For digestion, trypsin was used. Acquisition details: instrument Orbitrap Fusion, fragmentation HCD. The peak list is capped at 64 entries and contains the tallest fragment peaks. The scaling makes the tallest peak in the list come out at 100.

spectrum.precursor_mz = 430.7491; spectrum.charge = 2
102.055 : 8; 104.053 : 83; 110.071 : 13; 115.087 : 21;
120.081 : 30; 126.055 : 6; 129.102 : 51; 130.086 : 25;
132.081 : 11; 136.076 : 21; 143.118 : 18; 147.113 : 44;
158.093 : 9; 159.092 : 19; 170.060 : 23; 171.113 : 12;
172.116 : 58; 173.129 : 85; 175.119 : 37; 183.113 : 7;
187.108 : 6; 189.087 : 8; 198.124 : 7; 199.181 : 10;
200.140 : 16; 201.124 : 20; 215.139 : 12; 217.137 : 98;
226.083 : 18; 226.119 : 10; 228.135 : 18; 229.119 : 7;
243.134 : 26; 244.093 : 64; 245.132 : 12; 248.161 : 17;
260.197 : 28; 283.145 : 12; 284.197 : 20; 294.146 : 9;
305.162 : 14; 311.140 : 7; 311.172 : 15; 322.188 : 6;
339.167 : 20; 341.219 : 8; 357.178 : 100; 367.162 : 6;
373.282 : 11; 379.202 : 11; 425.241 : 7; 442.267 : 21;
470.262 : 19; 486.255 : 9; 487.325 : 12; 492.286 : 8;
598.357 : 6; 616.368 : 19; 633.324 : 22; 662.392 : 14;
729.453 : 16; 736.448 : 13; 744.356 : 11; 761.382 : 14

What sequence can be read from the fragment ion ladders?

Precursor at m/z 430.7491 and 2+, hence neutral mass 859.484 Da.

y series, read from the C-terminus, beginning at water plus a proton (19.018):
y1 147.113: +128.095 = K
y2 260.197: +113.084 = L/I
y3 373.282: +113.085 = L/I
y4 487.325: +114.043 = N
y5 616.368: +129.043 = E
y6 729.453: +113.085 = L/I
Subtract the last y ion from the whole peptide (MH+): 131.04 = M

The peptide MLENLIK is the match, with a theoretical mass of 859.484 Da. The steps do not tell L from I, so the letters chosen there are not shown by the ladders.

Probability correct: 0.99
Peak annotations:
102.055  Imm-E
104.053  Imm-M
129.102  y1-H2O+
130.086  y1-NH3+
147.113  y1+
217.137  a2+
245.132  b2+
260.197  y2+
339.167  internal-LEN-H2O
341.219  internal-NLI
357.178  internal-LEN
373.282  y3+
470.262  internal-LENL
487.325  y4+
598.357  y5-H2O+
616.368  y5+
729.453  y6+